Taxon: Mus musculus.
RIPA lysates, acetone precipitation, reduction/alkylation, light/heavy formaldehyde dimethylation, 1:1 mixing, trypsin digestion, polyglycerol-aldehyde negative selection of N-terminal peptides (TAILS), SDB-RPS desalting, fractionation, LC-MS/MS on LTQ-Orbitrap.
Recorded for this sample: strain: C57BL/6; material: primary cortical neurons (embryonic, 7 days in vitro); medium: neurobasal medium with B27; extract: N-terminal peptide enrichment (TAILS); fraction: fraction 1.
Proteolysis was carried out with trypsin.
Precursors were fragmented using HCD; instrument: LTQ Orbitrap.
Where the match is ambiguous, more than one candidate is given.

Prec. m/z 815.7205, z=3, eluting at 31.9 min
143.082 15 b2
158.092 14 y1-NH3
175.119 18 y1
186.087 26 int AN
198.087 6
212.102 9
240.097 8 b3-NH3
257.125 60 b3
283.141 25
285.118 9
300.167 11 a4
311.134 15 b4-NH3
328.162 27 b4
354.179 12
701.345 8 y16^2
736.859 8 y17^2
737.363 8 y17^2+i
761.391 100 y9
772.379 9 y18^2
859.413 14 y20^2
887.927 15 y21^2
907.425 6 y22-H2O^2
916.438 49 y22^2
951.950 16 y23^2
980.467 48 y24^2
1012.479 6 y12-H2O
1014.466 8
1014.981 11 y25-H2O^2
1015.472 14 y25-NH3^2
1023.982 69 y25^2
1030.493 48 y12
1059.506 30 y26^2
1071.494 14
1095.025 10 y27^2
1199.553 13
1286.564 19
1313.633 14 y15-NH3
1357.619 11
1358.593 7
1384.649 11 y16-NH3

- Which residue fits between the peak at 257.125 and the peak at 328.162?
  The gap is 71.037, which matches alanine (A), residue mass 71.037.

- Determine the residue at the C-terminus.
  Residue: arginine (R).

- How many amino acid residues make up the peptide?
  A total of 30 residues.

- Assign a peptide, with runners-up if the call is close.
  AANAASGAGGSSAAAGSRPGDGGSLGSGAR, probability 99%

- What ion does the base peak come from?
  m/z 761.391, ion y9, the last 9 residues (GGSLGSGAR), charge 1+.

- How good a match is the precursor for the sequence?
  The deviation from the calculated m/z of 815.7202 is +0.3 ppm.

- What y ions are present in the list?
  y1, y9, y12, y16, y17, y18, y20, y21, y22, y23, y24, y25, y26 and y27.

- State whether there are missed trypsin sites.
  Missed cleavages: none.